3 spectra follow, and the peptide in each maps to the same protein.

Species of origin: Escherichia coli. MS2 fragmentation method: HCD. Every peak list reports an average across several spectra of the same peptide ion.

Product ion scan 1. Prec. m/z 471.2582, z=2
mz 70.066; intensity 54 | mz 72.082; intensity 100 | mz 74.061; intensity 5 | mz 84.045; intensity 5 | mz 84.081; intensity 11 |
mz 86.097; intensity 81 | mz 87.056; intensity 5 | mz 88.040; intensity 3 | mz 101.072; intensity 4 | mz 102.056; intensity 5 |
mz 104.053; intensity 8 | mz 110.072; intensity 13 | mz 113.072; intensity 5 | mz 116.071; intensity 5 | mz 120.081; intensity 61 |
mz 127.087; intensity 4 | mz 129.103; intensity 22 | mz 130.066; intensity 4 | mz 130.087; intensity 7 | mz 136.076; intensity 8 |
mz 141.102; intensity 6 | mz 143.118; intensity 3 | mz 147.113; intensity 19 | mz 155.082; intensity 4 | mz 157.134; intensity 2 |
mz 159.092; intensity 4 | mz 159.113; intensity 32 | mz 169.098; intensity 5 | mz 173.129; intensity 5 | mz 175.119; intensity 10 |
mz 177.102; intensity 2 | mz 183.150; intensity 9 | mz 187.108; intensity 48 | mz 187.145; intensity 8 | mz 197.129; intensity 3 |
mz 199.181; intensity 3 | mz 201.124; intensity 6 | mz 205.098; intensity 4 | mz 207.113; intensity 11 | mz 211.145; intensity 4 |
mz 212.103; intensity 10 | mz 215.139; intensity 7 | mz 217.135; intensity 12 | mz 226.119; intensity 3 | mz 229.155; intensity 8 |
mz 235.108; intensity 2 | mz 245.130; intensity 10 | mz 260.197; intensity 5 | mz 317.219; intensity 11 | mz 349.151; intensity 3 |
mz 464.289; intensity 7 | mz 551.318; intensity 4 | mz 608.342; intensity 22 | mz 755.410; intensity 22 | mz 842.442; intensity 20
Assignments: [(147.113, "y1"), (260.197, "y2"), (317.219, "y3"), (464.289, "y4"), (551.318, "y5"), (608.342, "y6"), (755.410, "y7"), (842.442, "y8"), (187.108, "b2"), (129.103, "y1-H2O"), (130.087, "y1-NH3"), (169.098, "b2-H2O"), (159.113, "a2"), (177.102, "internal FG-CO"), (205.098, "internal FG"), (207.113, "internal SF-CO"), (235.108, "internal SF"), (349.151, "internal GSFG"), (72.082, "imm V"), (84.081, "imm K-NH3"), (86.097, "imm L/I"), (120.081, "imm F")]
Best match: VSFGSFGLK, probability 99%

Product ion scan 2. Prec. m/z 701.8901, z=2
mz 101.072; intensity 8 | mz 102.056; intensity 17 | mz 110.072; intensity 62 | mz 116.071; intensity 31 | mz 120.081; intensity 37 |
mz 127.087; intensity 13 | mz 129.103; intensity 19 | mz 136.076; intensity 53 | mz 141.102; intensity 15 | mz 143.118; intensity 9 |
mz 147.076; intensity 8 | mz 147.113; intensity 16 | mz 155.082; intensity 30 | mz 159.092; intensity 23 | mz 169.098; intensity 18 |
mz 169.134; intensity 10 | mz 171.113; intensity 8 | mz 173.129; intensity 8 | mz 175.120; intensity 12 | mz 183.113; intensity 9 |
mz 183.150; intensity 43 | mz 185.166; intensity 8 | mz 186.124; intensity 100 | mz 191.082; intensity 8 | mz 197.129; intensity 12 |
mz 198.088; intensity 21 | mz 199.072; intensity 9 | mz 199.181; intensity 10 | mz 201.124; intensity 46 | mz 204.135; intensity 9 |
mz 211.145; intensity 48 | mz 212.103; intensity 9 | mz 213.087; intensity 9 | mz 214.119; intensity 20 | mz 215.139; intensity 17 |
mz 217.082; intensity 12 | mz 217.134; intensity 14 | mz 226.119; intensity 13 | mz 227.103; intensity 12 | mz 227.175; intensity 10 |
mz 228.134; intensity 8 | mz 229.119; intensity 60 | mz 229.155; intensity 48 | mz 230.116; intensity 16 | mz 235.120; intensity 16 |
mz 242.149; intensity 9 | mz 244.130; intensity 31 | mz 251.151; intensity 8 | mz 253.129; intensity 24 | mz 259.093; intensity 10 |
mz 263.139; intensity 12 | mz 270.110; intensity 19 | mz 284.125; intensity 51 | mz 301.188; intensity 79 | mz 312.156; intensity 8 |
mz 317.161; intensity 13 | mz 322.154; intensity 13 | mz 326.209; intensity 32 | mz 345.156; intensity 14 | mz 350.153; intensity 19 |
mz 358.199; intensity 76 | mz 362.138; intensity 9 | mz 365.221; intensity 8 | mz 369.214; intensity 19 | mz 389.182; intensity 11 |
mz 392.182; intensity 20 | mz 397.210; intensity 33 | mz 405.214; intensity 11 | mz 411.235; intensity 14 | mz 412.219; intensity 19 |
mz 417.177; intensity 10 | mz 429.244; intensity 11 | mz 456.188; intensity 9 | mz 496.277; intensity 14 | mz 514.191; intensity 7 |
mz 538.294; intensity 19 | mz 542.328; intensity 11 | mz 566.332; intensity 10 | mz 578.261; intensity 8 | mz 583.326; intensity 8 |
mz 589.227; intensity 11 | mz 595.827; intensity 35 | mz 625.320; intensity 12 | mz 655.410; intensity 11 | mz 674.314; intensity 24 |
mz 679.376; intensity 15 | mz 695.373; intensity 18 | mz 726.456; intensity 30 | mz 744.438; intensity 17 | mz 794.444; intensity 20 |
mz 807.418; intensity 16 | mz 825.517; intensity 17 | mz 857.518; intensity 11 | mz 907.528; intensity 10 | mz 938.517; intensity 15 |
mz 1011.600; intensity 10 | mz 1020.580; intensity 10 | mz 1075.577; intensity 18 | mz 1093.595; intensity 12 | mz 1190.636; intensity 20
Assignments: [(147.113, "y1"), (204.135, "y2"), (301.188, "y3"), (429.244, "y4"), (542.328, "y5"), (655.410, "y6"), (726.456, "y7"), (825.517, "y8"), (1011.600, "y9"), (229.119, "b2"), (392.182, "b3"), (578.261, "b4"), (129.103, "y1-H2O"), (186.124, "y2-H2O"), (411.235, "y4-H2O"), (412.219, "y4-NH3"), (201.124, "a2"), (101.072, "imm Q"), (102.056, "imm E"), (136.076, "imm Y"), (159.092, "imm W")]
Best match: VEYWVALIQPGK, probability 99%

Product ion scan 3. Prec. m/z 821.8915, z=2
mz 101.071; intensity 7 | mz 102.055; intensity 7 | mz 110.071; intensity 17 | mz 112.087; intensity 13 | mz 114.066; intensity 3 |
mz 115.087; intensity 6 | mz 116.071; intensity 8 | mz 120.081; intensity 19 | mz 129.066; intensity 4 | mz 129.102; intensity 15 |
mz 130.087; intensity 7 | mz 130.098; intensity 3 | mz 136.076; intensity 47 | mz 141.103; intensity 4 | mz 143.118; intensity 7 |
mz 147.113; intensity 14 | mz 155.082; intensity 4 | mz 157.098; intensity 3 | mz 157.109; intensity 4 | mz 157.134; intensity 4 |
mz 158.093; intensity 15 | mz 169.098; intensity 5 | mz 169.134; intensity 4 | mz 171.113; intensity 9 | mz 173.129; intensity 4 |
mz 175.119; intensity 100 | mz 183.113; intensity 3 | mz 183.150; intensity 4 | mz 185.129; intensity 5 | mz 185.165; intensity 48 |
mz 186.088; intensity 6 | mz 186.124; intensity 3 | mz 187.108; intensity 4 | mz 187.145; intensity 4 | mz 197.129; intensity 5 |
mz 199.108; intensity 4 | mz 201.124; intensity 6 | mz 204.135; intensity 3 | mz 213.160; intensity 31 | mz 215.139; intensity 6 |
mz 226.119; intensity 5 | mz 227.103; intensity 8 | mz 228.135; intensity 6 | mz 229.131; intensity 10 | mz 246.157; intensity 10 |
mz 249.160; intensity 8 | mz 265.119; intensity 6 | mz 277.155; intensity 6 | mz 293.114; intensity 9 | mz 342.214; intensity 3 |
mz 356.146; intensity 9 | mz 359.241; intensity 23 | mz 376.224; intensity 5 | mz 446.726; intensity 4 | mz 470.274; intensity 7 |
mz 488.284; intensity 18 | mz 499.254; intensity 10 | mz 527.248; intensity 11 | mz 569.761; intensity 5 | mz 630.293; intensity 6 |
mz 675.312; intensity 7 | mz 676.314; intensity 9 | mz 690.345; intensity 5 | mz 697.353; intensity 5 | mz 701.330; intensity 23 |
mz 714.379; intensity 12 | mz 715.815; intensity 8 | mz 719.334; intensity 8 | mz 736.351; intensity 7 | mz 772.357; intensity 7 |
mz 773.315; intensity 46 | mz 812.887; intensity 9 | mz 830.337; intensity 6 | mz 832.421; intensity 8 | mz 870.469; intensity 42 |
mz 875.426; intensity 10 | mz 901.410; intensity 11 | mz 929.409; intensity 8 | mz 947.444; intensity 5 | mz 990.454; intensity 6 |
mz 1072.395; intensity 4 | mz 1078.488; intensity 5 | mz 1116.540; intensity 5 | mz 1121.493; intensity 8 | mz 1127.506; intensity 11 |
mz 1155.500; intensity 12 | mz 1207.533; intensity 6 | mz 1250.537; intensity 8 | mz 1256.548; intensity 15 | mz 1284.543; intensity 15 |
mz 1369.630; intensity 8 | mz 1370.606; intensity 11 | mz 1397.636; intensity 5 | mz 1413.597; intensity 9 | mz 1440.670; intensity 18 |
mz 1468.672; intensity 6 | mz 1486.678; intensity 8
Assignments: [(175.119, "y1"), (246.157, "y2"), (359.241, "y3"), (488.284, "y4"), (714.379, "y6"), (870.469, "y8"), (1116.540, "y10"), (715.815, "y12²⁺"), (772.357, "y13²⁺"), (213.160, "b2"), (376.224, "b3"), (527.248, "b4"), (773.315, "b6"), (830.337, "b7"), (929.409, "b8"), (1155.500, "b10"), (1284.543, "b11"), (1397.636, "b12"), (1468.672, "b13"), (157.109, "y1-H2O"), (158.093, "y1-NH3"), (229.131, "y2-NH3"), (342.214, "y3-NH3"), (470.274, "y4-H2O"), (697.353, "y6-NH3"), (1250.537, "y11-NH3"), (1413.597, "y12-NH3"), (185.165, "a2"), (499.254, "a4"), (901.410, "a8"), (1127.506, "a10"), (1256.548, "a11"), (1369.630, "a12"), (1440.670, "a13"), (812.887, "precursor-H2O²⁺"), (129.102, "internal GV-CO"), (157.098, "internal GV"), (157.134, "internal LA-CO"), (169.134, "internal VP-CO"), (185.129, "internal LA"), (197.129, "internal VP"), (199.108, "internal PE-CO"), (227.103, "internal PE"), (249.160, "internal LY-CO"), (277.155, "internal LY"), (356.146, "internal PEE"), (102.055, "imm E"), (112.087, "imm R-NH3"), (136.076, "imm Y")]
Best match: VLYEMDGVPEELAR, carrying a sodium ion in place of a proton (+21.982 Da) at an undetermined site, probability 99%

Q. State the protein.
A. Large ribosomal subunit protein uL16 (rplP, P0ADY7).

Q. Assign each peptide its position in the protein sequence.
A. VSFGSFGLK (26-34), VEYWVALIQPGK (89-100), VLYEMDGVPEELAR (101-114).

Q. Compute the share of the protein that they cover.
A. 35 of its 136 residues (26%).